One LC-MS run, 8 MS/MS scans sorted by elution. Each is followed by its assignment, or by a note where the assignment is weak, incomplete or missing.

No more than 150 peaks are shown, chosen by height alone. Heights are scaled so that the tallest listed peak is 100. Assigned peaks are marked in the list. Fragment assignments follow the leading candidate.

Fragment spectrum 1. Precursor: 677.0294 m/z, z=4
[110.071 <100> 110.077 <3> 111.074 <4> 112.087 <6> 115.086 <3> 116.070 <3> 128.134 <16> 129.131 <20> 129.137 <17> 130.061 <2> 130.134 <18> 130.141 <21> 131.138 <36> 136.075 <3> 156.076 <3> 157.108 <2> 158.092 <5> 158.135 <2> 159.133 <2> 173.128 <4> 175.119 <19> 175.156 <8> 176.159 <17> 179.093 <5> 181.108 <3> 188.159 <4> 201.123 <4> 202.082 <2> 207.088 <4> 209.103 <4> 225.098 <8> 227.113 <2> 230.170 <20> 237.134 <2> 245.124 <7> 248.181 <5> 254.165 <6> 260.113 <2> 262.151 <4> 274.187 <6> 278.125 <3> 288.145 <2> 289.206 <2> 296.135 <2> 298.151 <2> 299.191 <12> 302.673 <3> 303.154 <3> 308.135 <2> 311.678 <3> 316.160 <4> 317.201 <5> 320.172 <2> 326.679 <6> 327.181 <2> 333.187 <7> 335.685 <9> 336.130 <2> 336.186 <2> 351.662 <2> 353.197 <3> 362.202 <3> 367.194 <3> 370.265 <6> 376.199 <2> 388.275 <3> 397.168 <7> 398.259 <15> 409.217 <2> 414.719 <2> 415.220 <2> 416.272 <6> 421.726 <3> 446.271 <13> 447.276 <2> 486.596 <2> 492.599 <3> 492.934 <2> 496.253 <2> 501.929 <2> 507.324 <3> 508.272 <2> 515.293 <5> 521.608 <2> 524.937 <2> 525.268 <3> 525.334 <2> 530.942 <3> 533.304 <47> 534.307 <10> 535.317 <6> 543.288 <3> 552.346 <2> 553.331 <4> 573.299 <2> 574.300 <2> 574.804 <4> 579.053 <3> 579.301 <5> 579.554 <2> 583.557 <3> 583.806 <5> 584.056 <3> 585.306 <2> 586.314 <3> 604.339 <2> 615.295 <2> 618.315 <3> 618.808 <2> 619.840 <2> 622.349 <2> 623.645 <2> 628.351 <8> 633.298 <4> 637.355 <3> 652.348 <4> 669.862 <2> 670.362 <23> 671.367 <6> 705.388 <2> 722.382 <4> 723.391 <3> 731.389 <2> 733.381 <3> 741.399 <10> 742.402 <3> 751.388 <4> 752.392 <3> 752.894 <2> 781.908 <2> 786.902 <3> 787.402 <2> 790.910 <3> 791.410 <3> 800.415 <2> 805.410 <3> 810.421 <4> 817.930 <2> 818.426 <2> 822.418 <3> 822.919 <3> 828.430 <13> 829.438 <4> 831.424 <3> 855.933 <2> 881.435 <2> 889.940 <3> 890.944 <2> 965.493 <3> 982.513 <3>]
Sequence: not identified

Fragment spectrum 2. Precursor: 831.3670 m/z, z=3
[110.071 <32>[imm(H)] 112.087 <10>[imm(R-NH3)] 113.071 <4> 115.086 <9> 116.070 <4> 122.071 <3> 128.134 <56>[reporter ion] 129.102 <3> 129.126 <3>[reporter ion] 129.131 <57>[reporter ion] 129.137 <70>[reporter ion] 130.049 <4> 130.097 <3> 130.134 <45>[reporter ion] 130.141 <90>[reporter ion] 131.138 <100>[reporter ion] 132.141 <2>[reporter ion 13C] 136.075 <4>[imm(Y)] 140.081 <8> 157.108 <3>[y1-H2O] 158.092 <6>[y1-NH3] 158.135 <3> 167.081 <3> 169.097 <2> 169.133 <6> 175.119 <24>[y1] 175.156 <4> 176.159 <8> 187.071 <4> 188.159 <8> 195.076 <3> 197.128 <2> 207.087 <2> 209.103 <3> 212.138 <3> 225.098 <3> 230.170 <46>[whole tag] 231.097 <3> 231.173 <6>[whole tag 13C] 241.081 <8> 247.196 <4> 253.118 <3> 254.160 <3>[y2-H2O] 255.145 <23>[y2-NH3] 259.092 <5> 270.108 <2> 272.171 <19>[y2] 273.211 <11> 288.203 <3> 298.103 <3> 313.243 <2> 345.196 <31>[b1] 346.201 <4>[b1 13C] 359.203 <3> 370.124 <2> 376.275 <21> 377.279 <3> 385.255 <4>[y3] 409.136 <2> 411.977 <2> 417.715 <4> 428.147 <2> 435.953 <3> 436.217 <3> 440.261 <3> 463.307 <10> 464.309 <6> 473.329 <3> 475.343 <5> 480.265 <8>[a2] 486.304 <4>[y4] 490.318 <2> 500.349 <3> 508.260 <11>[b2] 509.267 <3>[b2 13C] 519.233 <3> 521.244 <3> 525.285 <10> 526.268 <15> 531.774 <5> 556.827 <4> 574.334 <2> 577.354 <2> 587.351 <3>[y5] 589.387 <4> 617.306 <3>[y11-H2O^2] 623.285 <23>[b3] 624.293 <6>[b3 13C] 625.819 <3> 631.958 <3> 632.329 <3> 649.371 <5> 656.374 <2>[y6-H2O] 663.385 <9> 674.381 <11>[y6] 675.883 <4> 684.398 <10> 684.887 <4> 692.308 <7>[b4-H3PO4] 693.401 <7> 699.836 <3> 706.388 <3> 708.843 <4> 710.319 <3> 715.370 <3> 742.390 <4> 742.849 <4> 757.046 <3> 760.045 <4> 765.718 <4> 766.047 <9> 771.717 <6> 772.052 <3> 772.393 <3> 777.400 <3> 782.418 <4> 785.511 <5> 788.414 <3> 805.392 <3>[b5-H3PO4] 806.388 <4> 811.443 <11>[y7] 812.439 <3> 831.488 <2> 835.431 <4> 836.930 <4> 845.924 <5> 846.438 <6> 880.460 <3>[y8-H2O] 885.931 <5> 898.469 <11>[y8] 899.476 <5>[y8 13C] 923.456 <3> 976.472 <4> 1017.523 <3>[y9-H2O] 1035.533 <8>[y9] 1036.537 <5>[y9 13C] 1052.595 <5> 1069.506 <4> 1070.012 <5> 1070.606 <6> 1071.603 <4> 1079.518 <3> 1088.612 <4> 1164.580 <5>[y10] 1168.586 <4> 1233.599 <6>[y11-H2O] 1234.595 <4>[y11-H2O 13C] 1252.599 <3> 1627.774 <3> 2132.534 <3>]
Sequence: [+229.1629]-DYN[+0.9840]S[+79.9663]LT[+79.9663]RSEHSHSTTLPR selected as M+1 - strong, 90%
Formula: C95[13C]4H158N29[15N]O41P2
Backbone bonds with an ion: 13 of 17

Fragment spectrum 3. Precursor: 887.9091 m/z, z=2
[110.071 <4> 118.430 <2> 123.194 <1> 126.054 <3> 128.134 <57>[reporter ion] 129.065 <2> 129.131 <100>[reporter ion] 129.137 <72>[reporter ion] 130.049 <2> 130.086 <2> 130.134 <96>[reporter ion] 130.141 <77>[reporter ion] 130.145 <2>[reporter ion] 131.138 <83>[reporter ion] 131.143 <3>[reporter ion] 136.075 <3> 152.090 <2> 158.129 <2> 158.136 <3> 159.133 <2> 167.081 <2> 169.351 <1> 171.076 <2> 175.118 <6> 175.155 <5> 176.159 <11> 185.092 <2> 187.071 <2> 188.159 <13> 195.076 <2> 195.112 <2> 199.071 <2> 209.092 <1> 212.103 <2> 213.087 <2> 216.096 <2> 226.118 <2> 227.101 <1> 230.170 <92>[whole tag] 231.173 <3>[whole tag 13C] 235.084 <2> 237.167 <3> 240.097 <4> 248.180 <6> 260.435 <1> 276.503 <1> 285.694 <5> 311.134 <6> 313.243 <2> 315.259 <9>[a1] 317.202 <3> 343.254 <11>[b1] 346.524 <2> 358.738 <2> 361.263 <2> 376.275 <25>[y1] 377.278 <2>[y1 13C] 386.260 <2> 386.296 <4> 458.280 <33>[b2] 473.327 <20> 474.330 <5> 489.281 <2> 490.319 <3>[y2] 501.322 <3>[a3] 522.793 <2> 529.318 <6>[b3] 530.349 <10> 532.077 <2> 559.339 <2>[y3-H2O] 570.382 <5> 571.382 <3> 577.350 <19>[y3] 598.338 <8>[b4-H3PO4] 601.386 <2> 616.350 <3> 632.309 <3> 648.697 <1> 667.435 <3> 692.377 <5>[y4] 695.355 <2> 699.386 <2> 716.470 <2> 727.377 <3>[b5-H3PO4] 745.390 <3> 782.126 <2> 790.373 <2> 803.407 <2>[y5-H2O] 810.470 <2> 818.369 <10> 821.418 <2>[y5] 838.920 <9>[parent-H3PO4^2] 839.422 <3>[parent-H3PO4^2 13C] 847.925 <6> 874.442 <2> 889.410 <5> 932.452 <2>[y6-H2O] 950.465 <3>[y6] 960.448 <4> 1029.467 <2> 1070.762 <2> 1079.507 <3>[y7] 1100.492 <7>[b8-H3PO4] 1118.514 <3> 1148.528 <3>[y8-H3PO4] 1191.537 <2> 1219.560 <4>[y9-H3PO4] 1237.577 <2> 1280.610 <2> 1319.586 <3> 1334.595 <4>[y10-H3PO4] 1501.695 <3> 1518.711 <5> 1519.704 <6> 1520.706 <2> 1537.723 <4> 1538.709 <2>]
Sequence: [+229.1629]-LDAS[+79.9663]EEEDSNK[+229.1629] - very strong, 99%
Formula: C64[13C]8H118N15[15N]2O32P
Mass error: -2.2 ppm
Backbone bonds with an ion: 10 of 10

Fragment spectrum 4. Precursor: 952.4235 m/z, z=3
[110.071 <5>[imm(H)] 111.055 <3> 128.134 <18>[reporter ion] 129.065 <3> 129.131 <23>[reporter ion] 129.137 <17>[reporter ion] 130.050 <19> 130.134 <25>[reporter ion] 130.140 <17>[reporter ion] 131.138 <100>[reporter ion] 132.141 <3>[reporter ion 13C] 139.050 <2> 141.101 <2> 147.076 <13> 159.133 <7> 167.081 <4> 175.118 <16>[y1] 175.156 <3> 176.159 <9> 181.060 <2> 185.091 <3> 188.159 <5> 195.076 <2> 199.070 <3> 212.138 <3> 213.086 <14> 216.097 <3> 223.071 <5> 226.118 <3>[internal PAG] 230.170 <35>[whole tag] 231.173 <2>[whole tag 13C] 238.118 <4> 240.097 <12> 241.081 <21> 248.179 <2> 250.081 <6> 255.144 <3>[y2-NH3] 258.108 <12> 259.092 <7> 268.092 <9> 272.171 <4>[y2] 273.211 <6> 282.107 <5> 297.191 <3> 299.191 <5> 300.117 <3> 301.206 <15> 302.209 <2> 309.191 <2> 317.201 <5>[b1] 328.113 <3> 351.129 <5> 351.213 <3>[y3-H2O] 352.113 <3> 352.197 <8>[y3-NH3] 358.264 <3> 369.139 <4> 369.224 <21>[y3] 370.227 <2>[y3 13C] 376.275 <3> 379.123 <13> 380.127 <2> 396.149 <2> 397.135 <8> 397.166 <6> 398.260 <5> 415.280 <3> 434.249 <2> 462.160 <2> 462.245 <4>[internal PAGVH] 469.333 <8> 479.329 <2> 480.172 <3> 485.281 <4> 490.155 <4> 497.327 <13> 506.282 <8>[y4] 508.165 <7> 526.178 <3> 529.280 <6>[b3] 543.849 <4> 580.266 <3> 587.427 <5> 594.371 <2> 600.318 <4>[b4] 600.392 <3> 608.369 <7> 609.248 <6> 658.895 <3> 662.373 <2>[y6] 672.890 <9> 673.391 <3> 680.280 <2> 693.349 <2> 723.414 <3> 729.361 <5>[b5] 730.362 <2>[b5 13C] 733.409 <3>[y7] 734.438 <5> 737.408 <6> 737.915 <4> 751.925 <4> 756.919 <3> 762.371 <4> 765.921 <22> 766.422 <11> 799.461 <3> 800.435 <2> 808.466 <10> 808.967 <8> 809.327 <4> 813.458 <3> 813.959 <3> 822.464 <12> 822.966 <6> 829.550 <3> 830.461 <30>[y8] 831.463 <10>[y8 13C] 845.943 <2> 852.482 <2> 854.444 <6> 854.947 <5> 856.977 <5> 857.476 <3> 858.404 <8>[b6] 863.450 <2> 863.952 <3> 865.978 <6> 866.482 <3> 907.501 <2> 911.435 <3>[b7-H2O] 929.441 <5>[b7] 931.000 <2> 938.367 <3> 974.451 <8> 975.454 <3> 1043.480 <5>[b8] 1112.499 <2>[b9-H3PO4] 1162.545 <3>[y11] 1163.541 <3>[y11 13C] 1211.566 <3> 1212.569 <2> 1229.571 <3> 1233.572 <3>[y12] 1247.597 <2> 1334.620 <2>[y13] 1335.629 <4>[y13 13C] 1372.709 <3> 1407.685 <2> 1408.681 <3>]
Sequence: [+229.1629]-SPDAEEANS[+79.9663]PDVTAGC[+57.0215]DPAGVHPPR - strong, 90%; else [+229.1629]-SPDAEEANSPDVT[+79.9663]AGC[+57.0215]DPAGVHPPR - very weak, 10%
Too few site-determining ions to place the modification firmly.
Formula: C112[13C]4H181N33[15N]O46PS
Mass error: +1.9 ppm
Backbone bonds with an ion: 17 of 24

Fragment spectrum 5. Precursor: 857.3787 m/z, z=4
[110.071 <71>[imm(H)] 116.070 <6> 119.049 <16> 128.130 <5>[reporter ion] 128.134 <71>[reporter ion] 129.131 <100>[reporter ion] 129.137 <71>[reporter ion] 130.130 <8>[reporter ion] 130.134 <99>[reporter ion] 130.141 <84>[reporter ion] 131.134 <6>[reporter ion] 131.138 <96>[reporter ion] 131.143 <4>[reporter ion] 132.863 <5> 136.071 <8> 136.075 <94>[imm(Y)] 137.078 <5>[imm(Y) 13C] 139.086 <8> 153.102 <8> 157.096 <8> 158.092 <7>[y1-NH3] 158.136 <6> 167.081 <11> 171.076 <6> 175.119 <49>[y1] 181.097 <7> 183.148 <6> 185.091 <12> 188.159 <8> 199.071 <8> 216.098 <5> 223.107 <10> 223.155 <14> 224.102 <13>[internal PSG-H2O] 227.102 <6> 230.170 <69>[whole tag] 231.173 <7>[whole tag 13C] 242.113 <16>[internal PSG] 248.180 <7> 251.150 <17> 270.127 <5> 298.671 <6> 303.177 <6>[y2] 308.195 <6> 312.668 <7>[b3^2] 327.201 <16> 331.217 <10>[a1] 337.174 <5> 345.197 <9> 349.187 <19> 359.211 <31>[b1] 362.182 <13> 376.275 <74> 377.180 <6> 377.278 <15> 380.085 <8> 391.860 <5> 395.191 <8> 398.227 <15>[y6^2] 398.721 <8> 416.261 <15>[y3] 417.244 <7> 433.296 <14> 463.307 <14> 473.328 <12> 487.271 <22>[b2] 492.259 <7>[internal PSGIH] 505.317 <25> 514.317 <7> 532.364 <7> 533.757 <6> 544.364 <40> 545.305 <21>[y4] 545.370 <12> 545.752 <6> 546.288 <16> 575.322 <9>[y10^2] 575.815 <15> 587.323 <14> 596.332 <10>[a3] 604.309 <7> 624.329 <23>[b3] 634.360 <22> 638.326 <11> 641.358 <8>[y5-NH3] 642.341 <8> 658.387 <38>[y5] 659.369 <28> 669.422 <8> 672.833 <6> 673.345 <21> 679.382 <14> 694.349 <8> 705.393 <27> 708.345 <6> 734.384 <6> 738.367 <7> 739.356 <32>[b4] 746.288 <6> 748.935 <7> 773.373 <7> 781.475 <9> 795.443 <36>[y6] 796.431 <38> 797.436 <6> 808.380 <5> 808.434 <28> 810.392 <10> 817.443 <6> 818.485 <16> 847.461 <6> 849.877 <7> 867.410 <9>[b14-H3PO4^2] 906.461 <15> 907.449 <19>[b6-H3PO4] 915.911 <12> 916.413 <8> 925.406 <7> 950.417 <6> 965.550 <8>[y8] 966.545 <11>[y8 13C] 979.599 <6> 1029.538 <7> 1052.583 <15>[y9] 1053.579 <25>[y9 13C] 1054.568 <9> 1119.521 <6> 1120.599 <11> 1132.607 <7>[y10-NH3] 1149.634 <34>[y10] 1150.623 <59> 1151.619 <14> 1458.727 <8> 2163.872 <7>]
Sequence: [+229.1629]-EQHN[+0.9840]VS[+79.9663]PRDSAEGNDS[+79.9663]YPSGIHLELQR selected as M+1 - moderate, 80%; else [+229.1629]-EQHNVS[+79.9663]PRDS[+79.9663]AEGNDSYPSGIHLELQR selected as M+2 - very weak, 5%

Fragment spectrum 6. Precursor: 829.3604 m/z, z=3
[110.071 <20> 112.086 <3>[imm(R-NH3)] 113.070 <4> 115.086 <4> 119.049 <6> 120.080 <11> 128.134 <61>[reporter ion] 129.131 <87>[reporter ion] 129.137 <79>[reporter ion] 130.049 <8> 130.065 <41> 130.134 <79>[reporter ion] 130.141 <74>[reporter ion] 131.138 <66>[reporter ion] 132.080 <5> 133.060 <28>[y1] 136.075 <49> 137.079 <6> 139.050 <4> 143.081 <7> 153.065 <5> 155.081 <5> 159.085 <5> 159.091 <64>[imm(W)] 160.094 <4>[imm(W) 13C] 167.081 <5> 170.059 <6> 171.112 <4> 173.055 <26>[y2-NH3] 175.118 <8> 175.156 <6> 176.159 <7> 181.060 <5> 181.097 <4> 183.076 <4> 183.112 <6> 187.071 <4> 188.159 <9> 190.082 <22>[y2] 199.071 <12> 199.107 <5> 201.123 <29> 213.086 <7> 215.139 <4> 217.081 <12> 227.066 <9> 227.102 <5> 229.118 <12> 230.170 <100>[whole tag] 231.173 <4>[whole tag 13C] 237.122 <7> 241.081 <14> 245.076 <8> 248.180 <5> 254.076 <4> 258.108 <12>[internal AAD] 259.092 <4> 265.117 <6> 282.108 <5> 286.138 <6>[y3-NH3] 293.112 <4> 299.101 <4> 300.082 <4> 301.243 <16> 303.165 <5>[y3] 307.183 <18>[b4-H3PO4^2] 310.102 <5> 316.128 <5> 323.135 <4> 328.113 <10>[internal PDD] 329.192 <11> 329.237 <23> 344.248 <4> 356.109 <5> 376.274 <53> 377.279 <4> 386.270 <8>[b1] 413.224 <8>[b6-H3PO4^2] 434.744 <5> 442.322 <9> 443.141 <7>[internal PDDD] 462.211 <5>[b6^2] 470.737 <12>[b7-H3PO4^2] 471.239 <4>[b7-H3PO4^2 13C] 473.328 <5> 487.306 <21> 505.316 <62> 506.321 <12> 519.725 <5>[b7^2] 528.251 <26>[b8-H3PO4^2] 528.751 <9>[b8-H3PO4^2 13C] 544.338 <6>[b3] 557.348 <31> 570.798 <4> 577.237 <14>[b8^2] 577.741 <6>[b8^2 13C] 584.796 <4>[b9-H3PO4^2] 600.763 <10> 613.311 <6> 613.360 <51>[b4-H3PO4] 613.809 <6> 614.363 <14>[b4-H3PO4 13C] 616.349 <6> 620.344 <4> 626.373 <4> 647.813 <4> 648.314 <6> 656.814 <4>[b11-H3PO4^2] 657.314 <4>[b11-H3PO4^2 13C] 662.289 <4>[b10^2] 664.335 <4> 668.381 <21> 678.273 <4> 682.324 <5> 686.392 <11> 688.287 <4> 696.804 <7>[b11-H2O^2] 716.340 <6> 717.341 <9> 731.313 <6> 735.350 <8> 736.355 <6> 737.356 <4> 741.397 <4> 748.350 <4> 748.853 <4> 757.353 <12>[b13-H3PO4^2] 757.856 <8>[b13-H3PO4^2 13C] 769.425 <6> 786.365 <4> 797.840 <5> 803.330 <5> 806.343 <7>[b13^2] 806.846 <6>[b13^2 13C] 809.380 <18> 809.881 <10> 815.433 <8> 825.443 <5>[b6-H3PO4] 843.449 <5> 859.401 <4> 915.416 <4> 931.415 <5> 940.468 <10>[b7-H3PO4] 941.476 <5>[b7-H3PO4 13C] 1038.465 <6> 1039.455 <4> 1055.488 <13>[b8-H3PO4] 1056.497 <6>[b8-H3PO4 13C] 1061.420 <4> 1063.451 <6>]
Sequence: [+229.1629]-RSAS[+79.9663]PDDDLGSSNWEAADLGN - very strong, 98%
Formula: C96[13C]4H154N28[15N]O43P
Mass error: -0.2 ppm
Backbone bonds with an ion: 10 of 20

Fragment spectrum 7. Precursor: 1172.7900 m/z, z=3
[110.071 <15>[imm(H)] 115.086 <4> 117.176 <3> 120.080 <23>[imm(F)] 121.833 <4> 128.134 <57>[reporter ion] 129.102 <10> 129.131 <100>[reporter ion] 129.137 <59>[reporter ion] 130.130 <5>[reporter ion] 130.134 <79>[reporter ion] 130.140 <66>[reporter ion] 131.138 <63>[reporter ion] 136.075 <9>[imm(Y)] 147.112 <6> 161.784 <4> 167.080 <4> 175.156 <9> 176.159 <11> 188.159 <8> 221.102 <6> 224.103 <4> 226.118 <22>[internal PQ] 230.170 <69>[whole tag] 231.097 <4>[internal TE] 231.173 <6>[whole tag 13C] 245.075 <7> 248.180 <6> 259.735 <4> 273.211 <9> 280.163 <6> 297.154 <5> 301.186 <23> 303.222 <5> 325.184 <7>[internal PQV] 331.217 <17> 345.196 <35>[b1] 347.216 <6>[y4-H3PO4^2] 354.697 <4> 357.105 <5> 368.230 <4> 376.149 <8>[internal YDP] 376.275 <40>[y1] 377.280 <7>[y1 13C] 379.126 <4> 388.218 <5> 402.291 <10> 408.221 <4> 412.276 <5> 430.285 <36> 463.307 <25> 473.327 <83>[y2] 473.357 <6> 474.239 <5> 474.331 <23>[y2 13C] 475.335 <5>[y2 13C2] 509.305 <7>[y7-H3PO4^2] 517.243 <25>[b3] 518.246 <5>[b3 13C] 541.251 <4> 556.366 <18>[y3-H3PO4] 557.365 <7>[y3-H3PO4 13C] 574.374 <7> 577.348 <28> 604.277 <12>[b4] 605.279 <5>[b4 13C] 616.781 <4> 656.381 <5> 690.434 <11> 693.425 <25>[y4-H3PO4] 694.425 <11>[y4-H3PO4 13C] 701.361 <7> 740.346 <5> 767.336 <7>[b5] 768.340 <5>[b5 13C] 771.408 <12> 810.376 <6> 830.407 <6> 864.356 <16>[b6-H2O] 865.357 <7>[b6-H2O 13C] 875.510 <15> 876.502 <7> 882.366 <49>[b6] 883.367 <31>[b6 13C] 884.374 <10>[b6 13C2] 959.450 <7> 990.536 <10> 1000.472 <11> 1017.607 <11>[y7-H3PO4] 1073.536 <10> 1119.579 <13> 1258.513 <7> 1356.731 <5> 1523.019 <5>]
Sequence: [+229.1629]-DGDSYDPY[+79.9663]DFS[+79.9663]DTEEEM[+15.9949]PQVHT[+79.9663]PK[+229.1629] - very weak, 35%; else [+229.1629]-DGDSYDPYDFS[+79.9663]DT[+79.9663]EEEM[+15.9949]PQVHT[+79.9663]PK[+229.1629] - very weak, 30%; else [+229.1629]-DGDSYDPY[+79.9663]DFSDT[+79.9663]EEEM[+15.9949]PQVHT[+79.9663]PK[+229.1629] - very weak, 25%
Too few site-determining ions to place the modification firmly.

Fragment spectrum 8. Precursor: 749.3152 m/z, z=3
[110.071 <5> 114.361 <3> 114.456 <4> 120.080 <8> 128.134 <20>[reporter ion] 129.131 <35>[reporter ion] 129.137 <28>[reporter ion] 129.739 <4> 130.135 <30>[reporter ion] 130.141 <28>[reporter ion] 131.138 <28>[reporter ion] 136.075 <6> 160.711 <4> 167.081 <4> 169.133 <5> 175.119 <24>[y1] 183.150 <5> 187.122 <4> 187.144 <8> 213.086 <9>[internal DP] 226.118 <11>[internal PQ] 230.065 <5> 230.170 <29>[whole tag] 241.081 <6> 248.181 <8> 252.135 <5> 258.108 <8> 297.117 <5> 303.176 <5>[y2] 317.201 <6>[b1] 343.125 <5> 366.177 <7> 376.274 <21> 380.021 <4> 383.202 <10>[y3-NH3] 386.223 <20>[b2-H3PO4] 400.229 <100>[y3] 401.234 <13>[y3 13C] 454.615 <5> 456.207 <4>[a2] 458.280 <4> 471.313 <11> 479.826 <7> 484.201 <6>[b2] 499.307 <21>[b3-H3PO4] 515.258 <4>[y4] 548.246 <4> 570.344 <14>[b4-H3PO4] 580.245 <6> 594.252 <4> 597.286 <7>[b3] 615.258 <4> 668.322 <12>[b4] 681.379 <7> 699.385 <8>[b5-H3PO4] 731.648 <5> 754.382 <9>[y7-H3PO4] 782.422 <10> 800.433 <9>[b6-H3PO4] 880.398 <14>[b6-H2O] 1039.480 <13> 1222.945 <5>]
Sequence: [+229.1629]-SS[+79.9663]LAETLDS[+79.9663]TGS[+79.9663]LDPQR - weak, 50%; else [+229.1629]-SS[+79.9663]LAETLDST[+79.9663]GS[+79.9663]LDPQR - very weak, 30%; else [+229.1629]-SS[+79.9663]LAETLDS[+79.9663]T[+79.9663]GSLDPQR - very weak, 10%
Too few site-determining ions to place the modification firmly.

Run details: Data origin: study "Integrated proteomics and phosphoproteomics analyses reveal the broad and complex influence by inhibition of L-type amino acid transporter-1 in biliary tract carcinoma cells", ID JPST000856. Sample from Homo sapiens. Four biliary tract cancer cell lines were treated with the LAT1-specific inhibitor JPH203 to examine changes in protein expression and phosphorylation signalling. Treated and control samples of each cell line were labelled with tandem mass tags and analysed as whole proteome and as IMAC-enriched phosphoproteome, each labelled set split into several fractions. Proteins were digested with trypsin. Mass spectrometer used: Q Exactive.